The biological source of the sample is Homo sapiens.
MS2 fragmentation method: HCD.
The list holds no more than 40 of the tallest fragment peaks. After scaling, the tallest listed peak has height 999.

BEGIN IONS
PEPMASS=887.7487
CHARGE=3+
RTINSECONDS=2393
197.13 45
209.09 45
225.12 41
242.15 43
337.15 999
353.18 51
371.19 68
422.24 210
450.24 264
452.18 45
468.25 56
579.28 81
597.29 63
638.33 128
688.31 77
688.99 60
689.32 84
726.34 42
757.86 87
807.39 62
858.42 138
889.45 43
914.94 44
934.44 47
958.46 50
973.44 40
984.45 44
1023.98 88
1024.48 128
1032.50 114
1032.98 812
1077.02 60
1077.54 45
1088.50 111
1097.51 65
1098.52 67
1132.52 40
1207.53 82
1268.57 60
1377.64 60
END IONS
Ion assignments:
| m/z | ion |
|---|---|
| 209.09 | b2-H2O |
| 242.15 | int QL |
| 337.15 | b3-H2O |
| 353.18 | int QLE-H2O |
| 371.19 | int QLE |
| 450.24 | b4-H2O |
| 452.18 | y5 |
| 468.25 | b4 |
| 579.28 | b5-H2O |
| 597.29 | b5 |
| 688.31 | y7 |
| 858.42 | y9 |
| 973.44 | y10 |
| 984.45 | y20^2+ |
| 1023.98 | y21-H2O^2+ |
| 1024.48 | y21-NH3^2+ |
| 1032.98 | y21^2+ |
| 1088.50 | y22-H2O^2+ |
| 1097.51 | y22^2+ |
| 1268.57 | y13 |
Leading candidate: EPQLEPGEQSQVAHGTN(deam)GIHVTGGSM
Probability: 0.90
Molecular formula: C110H173N33O42S
Matched intensity: 70%